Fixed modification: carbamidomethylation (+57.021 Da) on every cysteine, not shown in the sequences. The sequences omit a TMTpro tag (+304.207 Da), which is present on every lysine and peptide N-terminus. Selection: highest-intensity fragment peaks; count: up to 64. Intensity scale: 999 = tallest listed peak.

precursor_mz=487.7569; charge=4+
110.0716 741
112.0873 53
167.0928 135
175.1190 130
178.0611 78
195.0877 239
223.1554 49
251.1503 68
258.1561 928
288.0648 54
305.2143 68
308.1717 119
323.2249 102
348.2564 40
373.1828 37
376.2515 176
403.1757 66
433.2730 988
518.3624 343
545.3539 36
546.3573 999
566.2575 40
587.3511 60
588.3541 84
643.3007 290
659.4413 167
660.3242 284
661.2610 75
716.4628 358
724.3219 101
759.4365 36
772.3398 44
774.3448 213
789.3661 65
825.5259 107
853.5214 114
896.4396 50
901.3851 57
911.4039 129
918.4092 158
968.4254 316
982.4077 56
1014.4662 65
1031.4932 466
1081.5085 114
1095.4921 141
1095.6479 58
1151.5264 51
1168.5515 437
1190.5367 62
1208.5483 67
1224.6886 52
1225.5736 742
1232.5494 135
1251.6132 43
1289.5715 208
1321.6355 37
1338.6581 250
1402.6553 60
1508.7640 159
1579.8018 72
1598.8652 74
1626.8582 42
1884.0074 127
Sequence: AGLLGHLEEMRDM[Oxidation]R
Confidence: 60%
Could also be: AGLLGHLEEM[Oxidation]RDMR (40%)
Protein: Myosin heavy chain, cardiac muscle isoform isoform X3 (LOC103050634, A0A9F2QWV4)
Organism: Python bivittatus
Fragment ions for the leading candidate: 546.3573 [b3]; 433.2730 [b2]; 258.1561 [y2-CH4SO]; 1225.5736 [y10-CH4SO]; 110.0716 [imm H]; 1031.4932 [y8-CH4SO]; 1168.5515 [y9-CH4SO]; 716.4628 [b5]; 518.3624 [a3]; 660.3242 [y5-CH4SO]; 1338.6581 [y11-CH4SO]; 195.0877 [int(GH)]; 1289.5715 [y10]; 376.2515 [b1]; 659.4413 [b4]; 1508.7640 [y13-CH4SO]; 918.4092 [y7-CH4SO]; 1095.4921 [y8]; 167.0928 [int(GH-CO)]; 1232.5494 [y9]; 175.1190 [y1]; 308.1717 [int(LGH)]; 853.5214 [b6]; 825.5259 [a6]; 724.3219 [y5]; 1598.8652 [a12]; 305.2143 [cleaved tag]; 251.1503 [int(HL)]; 403.1757 [int(MRD)]; 789.3661 [y6-CH4SO]; 1402.6553 [y11]; 1095.6479 [b8]; 982.4077 [y7]; 112.0873 [imm R-NH3]; 1224.6886 [b9]; 223.1554 [int(HL-CO)]; 1626.8582 [b12]; 348.2564 [a1]; 373.1828 [y3-CH4SO]

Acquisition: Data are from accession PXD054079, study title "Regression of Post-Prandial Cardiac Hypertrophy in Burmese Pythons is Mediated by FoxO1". Sample species: Python bivittatus. Sample details: material: heart ventricle tissue; mixed: pooled feeding timepoints (TMT multiplex). Peptides were produced with trypsin as the protease. Which instrument? Q Exactive HF-X. Fragment peaks have been charge-reduced to 1+ wherever their charge could be determined.